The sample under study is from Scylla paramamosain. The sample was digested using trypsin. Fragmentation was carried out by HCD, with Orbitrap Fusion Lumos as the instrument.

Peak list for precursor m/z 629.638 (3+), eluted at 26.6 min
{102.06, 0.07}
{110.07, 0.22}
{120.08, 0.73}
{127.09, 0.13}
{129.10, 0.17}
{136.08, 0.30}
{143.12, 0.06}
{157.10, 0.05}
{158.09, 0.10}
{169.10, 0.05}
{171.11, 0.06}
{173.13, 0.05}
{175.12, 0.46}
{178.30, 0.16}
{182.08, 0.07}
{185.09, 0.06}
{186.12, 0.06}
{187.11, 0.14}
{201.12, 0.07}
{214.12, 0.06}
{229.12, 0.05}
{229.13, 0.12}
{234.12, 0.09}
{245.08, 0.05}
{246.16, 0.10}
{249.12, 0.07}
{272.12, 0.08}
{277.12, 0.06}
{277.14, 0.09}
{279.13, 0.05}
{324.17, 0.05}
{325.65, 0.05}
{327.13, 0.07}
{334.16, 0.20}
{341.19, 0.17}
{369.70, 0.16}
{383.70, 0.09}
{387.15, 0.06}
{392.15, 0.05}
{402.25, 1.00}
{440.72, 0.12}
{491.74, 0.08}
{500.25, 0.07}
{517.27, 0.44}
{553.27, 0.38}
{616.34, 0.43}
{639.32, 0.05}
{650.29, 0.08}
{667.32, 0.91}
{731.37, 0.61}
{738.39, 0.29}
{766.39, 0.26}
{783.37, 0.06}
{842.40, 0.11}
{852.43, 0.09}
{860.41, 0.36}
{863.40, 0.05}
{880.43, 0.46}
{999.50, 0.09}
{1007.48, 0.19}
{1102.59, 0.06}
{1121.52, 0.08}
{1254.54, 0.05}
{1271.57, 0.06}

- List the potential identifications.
  1. PSRPDNVNFEDVDGVAR (prob. 0.99)

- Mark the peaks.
  402.25  y4
667.32  b6
120.08  immonium F
731.37  y7
880.43  b8
175.12  y1
517.27  y5
616.34  y6
553.27  b5
860.41  y8
738.39  a7
766.39  b7
334.16  b6++
1007.48  y9
341.19  b3
440.72  b8++
229.13  y2-NH3
842.40  y8-H2O
246.16  y2
158.09  y1-NH3
383.70  b7++
852.43  a8
277.14  b5++
650.29  b6-NH3
1121.52  y10
272.12  internal VDG
249.12  internal FE-CO
102.06  immonium E
327.13  internal PDN
500.25  y5-NH3
185.09  b2
186.12  internal NV-CO
387.15  internal DVDG
1271.57  b11
277.12  internal FE
143.12  internal VA-CO
171.11  internal VA
214.12  internal NV
157.10  a2
1254.54  b11-NH3
325.65  b6-NH3++
245.08  internal ED
639.32  a6
324.17  b3-NH3
392.15  internal FED
863.40  b8-NH3